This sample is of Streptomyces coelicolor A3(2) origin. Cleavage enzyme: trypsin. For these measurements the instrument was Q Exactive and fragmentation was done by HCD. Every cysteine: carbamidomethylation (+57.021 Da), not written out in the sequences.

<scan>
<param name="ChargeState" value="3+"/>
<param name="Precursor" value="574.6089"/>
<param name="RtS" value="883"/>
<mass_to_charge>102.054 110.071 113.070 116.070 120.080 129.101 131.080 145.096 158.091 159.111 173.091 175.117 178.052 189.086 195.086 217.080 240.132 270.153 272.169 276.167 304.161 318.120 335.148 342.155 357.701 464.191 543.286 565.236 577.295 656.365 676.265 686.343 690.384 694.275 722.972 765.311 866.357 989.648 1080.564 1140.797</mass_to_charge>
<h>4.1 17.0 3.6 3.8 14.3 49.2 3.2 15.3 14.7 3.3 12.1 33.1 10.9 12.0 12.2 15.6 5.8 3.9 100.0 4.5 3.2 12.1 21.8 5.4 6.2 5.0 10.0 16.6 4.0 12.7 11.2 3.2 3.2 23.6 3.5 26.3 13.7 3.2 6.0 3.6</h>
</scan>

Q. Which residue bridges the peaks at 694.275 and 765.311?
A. That is a gap of 71.036, so it matches alanine (A) (residue mass 71.037).

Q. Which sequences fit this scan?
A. VKGHFTSVTAETECR
Certainty: very strong, 98%
Next best: nothing close

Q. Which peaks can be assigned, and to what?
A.
* 102.054 = immonium E
* 110.071 = immonium H
* 120.080 = immonium F
* 158.091 = y1-NH3
* 175.117 = y1
* 318.120 = y2-NH3
* 335.148 = y2
* 342.155 = GHF internal
* 464.191 = y3
* 565.236 = y4
* 676.265 = y5-H2O
* 694.275 = y5
* 765.311 = y6
* 866.357 = y7